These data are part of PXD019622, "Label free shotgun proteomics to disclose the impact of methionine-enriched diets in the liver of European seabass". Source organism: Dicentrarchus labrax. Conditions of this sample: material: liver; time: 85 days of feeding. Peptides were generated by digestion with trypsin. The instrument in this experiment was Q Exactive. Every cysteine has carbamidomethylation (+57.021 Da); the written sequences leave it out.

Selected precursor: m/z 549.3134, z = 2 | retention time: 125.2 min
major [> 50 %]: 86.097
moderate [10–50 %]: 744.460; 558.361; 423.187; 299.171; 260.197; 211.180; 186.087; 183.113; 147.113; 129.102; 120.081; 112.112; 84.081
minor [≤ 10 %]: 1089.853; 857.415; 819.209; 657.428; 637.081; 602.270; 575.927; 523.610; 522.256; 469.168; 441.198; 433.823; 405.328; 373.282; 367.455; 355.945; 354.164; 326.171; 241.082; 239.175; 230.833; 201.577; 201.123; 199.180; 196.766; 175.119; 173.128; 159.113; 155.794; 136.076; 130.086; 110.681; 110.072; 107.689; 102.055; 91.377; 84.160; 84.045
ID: [Gln->pyro-Glu]-QELSVGQLLK 0.99
Backbone bonds with an ion: 7 of 9
Source protein: Acyl-coenzyme A thioesterase 11 (acot11a, A0A8C4D5Q0)
Location: 52-61
Taxon: Dicentrarchus labrax
Order taken from the database: Q1-E2, G6-Q7
Assigned peaks:
84.045 a1+
84.081 Imm-K-NH3
86.097 Imm-L/I
102.055 Imm-E
129.102 y1-H2O+
130.086 y1-NH3+
147.113 y1+
173.128 internal LS-CO
183.113 internal LS-H2O
186.087 internal GQ
201.123 internal LS
241.082 b2+
260.197 y2+
299.171 internal GQL
326.171 a3+
354.164 b3+
373.282 y3+
423.187 b4-H2O+
441.198 b4+
522.256 b5-H2O+
558.361 y5+
657.428 y6+
744.460 y7+